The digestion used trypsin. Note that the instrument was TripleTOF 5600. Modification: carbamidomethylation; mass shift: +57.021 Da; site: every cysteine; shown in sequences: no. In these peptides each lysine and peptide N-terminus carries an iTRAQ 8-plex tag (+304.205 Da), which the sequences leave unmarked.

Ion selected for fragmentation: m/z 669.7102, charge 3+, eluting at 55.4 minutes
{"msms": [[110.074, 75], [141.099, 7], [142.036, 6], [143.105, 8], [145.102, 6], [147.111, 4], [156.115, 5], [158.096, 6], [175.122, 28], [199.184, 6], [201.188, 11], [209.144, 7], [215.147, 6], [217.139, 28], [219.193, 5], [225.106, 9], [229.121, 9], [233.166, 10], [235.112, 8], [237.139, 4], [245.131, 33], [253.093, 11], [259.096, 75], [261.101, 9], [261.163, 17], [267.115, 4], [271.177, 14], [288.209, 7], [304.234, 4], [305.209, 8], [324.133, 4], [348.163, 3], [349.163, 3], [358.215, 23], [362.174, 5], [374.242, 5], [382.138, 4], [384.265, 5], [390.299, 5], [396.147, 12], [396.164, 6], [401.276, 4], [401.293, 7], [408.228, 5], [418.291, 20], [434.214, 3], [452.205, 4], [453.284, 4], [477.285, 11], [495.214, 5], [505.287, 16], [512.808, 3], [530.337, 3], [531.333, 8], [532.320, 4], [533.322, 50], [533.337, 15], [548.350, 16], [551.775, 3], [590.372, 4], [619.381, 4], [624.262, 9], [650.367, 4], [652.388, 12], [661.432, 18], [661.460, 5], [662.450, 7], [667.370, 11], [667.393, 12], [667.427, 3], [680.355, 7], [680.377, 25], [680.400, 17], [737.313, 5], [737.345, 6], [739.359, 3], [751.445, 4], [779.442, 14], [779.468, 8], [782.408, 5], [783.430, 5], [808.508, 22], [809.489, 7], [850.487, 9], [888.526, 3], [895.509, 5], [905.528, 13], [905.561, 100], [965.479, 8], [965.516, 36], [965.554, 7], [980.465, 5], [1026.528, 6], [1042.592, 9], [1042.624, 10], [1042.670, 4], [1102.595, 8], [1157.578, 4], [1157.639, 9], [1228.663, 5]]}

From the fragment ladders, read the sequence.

The precursor sits at m/z 669.7102 with charge 3+, so the neutral mass is 2006.109 Da.

Starting from water plus a proton (19.018), the y series reads from the C-terminus:
y1 175.122: +156.104 = R
y3 401.293: +226.171 = maybe L/I + L/I
y4 548.350: +147.057 = F
y5 661.432: +113.082 = L/I
y6 808.508: +147.076 = F
y7 905.561: +97.053 = P
y8 1042.624: +137.063 = H
y9 1157.639: +115.015 = D
y10 1228.663: +71.024 = A
MH+ exceeds the last y ion by 778.45, corresponding to an unassigned stretch

b series | from N-terminus | start H+ (1.007):
b1 418.291: +417.284 = L/I with the terminal +304.21
b2 533.322: +115.031 = D
b3 680.400: +147.078 = F
b4 779.468: +99.068 = V
b5 850.487: +71.019 = A
b6 965.516: +115.029 = D

Reading, N- to C-terminus: LDFVADHPFLF[226.171 Da]R (unresolved stretches are given as masses). Each L may be isoleucine.

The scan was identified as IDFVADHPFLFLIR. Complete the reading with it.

226.171 Da is LI, whose residues add up to 226.168.
Whole peptide: calculated 2006.130 Da, measured 2006.109.

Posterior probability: 99%
Labelled peaks: 175.122 -> y1 | 401.293 -> y3 | 548.350 -> y4 | 661.432 -> y5 | 808.508 -> y6 | 905.561 -> y7 | 453.284 -> y7++ | 1042.624 -> y8 | 1157.639 -> y9 | 1228.663 -> y10 | 418.291 -> b1 | 533.322 -> b2 | 680.400 -> b3 | 779.468 -> b4 | 850.487 -> b5 | 965.516 -> b6 | 1102.595 -> b7 | 271.177 -> y2-NH3 | 384.265 -> y3-NH3 | 531.333 -> y4-NH3 | 888.526 -> y7-NH3 | 390.299 -> a1 | 652.388 -> a3 | 253.093 -> internal DH | 324.133 -> internal ADH | 358.215 -> internal PFL | 362.174 -> internal DFV | 374.242 -> internal LFL | 408.228 -> internal FLF | 110.074 -> imm(H)